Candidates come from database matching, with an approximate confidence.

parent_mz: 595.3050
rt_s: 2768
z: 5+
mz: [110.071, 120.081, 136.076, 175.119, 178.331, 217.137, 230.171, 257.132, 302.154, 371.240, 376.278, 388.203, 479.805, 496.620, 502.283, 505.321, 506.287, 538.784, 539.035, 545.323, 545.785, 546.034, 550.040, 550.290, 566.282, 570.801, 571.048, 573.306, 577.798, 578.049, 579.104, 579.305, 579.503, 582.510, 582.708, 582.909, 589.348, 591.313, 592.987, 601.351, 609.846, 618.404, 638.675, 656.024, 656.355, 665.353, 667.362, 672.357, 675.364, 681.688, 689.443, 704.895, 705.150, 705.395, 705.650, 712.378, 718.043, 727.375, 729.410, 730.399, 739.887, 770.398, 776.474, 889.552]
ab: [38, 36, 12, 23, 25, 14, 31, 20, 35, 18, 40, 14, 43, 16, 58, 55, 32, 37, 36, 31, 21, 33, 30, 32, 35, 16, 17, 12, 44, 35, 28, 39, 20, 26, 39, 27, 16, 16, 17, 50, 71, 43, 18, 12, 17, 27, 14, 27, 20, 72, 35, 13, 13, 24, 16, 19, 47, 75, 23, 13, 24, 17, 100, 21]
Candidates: {"[TMT6plex]-EK[TMT6plex]LEMEMEAARHEHQVMLM[Oxidation]R": 0.65, "[TMT6plex]-EK[TMT6plex]LEMEMEAARHEHQVM[Oxidation]LMR": 0.30}
The fragments leave the site open.
Protein: Non-POU domain-containing octamer-binding protein (NONO, Q15233)
Position in protein: 294-313
Organism: Homo sapiens
Observed mass: 2971.489 Da
Ions assigned (first sequence): 110.07 [immonium H], 175.12 [y1], 230.17 [whole tag], 371.24 [y3-CH4SO], 479.81 [b4 2+], 502.28 [y4-CH4SO], 545.32 [b5 2+], 566.28 [y4], 582.51 [precursor-CH4SO 5+], 582.71 [precursor-CH4SO 5+ 13C], 582.91 [precursor-CH4SO 5+ 13C2], 592.99 [b11 3+], 601.35 [y5-CH4SO], 609.85 [b6 2+], 638.68 [b12 3+], 665.35 [y5], 675.36 [b7 2+], 681.69 [b13 3+], 727.38 [b14 3+], 729.41 [y6-CH4SO], 739.89 [b8 2+]

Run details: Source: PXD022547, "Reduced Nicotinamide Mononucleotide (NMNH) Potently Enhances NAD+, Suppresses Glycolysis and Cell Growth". The sample under study is from Homo sapiens. Sample conditions: material: cultured cells. Enzymatic digestion was performed using trypsin. For these measurements the instrument was Orbitrap Fusion Lumos and fragmentation was done by HCD.